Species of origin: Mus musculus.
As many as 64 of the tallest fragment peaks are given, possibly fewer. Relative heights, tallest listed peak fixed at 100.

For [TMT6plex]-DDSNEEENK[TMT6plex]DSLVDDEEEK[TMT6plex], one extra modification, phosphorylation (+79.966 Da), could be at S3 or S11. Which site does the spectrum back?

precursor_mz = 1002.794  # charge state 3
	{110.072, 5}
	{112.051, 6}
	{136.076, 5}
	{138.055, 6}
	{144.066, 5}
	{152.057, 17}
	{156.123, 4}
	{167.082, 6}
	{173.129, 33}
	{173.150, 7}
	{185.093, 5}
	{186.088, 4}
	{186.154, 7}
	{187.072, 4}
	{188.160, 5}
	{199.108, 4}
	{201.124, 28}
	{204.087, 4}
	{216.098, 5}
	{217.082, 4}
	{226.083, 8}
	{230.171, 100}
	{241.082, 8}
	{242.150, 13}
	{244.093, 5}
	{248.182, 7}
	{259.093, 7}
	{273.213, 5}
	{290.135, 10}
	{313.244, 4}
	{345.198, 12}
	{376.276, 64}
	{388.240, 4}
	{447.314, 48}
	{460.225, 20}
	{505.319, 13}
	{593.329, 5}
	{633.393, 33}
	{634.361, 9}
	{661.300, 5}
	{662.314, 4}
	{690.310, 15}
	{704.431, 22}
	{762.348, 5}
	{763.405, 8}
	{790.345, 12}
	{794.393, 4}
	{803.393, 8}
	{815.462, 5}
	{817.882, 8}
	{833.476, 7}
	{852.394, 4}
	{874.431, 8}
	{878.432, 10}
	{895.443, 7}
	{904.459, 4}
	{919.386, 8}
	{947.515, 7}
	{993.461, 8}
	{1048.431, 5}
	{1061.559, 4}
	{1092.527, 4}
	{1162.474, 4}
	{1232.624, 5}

When tested against b5 at 790.345, b10++ at 817.882 and b6 at 919.386, the placement at S11 holds and the placement at S3 does not. Localized to S11: [TMT6plex]-DDSNEEENK[TMT6plex]DS[Phospho]LVDDEEEK[TMT6plex].

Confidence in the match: firm, 99%
Matched peaks:
* 230.171 = intact tag
* 345.198 = b1
* 376.276 = y1
* 460.225 = b2
* 505.319 = y2
* 634.361 = y3
* 661.300 = b4
* 662.314 = b4 M+1
* 762.348 = a5
* 763.405 = y4
* 790.345 = b5
* 817.882 = b10++
* 852.394 = b11-H3PO4++
* 878.432 = y5
* 919.386 = b6
* 993.461 = y6
* 1048.431 = b7
* 1092.527 = y7
* 1162.474 = b8